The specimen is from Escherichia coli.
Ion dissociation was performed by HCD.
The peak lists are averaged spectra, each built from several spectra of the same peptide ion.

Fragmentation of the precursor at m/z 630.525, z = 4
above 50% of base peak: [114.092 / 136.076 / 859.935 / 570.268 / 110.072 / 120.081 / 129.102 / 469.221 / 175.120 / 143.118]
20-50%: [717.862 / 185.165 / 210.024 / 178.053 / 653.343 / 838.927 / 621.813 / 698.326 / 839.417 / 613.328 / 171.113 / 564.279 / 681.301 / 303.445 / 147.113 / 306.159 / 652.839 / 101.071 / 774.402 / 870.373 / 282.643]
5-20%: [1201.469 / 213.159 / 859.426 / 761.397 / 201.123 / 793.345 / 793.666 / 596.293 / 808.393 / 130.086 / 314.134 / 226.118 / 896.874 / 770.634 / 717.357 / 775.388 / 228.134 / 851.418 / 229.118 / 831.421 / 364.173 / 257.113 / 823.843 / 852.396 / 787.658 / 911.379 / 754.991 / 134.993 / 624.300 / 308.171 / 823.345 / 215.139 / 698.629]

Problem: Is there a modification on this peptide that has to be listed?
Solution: Yes. Mods: acetylation on the N-terminus.

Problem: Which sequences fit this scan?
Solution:
#1 [Acetyl]-VDGLHYFSDNKSEDGDQTYMR, very high

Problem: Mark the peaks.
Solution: imm. Q = 101.07; imm. H = 110.07; a_1+ = 114.09; imm. F = 120.08; imm. Y = 136.08; int GL-CO = 143.12; int GL = 171.11; y_1+ = 175.12; a_2+ = 229.12; b_2+ = 257.11; b_5++ = 282.64; y_2+ = 306.16; int GLH = 308.17; b_3+ = 314.13; b_6++ = 364.17; y_3+ = 469.22; b_5+ = 564.28; y_4+ = 570.27; y_5-NH3+ = 681.30; y_5+ = 698.33; y_19+++ = 754.99; y_20+++ = 793.35; y_20+++ M+1 = 793.67; y_14++ = 823.35; y_14++ M+1 = 823.84; y_7+ = 870.37; y_15++ = 896.87; b_16++ = 911.38; y_10+ = 1201.47

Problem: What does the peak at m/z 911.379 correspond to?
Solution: m/z: 911.379 | Ion: b_16++ | Description: the first 16 residues (VDGLHYFSDNKSEDGD), charge 2+

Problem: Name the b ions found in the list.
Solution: b2, b3, b5, b6 and b16.

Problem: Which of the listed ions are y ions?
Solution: y1, y2, y3, y4, y5, y7, y10, y14, y15, y19 and y20.